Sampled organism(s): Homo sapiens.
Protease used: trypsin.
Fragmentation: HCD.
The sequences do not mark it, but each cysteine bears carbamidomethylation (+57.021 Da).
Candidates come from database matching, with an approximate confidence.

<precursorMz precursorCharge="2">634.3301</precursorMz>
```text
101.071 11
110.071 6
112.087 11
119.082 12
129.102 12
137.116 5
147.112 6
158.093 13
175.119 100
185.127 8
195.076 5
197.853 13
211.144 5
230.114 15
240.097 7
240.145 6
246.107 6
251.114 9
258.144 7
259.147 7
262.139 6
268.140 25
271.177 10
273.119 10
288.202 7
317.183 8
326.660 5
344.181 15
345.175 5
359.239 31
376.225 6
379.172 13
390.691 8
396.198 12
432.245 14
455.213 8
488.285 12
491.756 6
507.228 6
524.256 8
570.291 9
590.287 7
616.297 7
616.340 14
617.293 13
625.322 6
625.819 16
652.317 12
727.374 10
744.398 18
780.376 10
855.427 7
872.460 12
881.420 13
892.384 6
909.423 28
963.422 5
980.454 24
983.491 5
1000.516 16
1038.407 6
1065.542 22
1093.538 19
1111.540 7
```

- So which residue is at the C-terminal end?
  R (arginine).

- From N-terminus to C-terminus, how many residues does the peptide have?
  Number of residues: 10.

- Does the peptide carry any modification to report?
  Yes. What should be reported: cyclisation to pyroglutamate on the N-terminus.

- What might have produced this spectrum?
  [-17.0265]-QRQQQQEALR
Confidence: very high, 99%
Could also be: n/a

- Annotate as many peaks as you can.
  175.119 y1; 288.202 y2; 359.239 y3; 488.285 y4; 616.340 y5; 744.398 y6; 872.460 y7; 1000.516 y8; 268.140 b2; 396.198 b3; 524.256 b4; 652.317 b5; 326.660 b5 2+; 780.376 b6; 390.691 b6 2+; 909.423 b7; 455.213 b7 2+; 980.454 b8; 1093.538 b9; 158.093 y1-NH3; 271.177 y2-NH3; 727.374 y6-NH3; 855.427 y7-NH3; 983.491 y8-NH3; 491.756 y8-H2O 2+; 251.114 b2-NH3; 379.172 b3-NH3; 507.228 b4-NH3; 892.384 b7-NH3; 963.422 b8-NH3; 240.145 a2; 881.420 a7; 1065.542 a9; 625.322 prec-H2O 2+; 625.819 prec-NH3 2+; 185.127 AL internal; 101.071 imm. Q; 112.087 imm. R-NH3